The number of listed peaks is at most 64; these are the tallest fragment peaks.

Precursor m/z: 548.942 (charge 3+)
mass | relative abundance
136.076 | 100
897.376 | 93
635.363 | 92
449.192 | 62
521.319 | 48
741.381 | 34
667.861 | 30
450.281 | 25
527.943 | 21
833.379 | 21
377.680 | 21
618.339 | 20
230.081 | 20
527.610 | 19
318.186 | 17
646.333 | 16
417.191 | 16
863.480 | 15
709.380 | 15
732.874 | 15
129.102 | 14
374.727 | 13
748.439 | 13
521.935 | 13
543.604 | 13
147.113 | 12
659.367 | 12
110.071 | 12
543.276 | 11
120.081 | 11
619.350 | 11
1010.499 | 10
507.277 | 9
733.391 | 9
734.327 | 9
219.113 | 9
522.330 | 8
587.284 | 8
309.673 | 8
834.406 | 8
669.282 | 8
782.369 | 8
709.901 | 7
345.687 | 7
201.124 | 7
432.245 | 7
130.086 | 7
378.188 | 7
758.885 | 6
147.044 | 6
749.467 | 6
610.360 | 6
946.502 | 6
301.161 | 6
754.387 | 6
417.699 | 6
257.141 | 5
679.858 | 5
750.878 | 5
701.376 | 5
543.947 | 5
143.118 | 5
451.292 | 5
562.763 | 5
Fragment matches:
m/z 147.113: y1 +K
m/z 450.281: y3 +FR
m/z 521.319: y4 +A
m/z 635.363: y5 +N
m/z 318.186: y5²⁺
m/z 748.439: y6 +I
m/z 374.727: y6²⁺
m/z 863.480: y7 +D
m/z 432.245: y7²⁺
m/z 610.360: y10²⁺ +RSL
m/z 667.861: y11²⁺ +D
m/z 741.381: y12²⁺ +M(+15.99)
m/z 897.376: b7
m/z 449.192: b7²⁺
m/z 562.763: b9²⁺ +IN
m/z 129.102: y1-H2O
m/z 130.086: y1-NH3
m/z 618.339: y5-NH3
m/z 309.673: y5-NH3²⁺
m/z 709.380: y12-CH4SO²⁺
m/z 732.874: y12-NH3²⁺
m/z 833.379: b7-CH4SO
m/z 527.610: parent-CH4SO³⁺
m/z 543.276: parent-NH3³⁺
m/z 201.124: internal SL
m/z 219.113: internal AF
m/z 120.081: immonium F
m/z 136.076: immonium Y
m/z 527.943: parent-CH4SO³⁺ 13C
First choice: YM(+15.99)DRSLDINAFRK - 99%
Formula: C71H113N21O22S | Intensity explained: 71% | Residues the ladder does not order: R4-L6, F11-R12

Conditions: Sample source (organism): Homo sapiens. Cleaved with trypsin. Fragmented by HCD.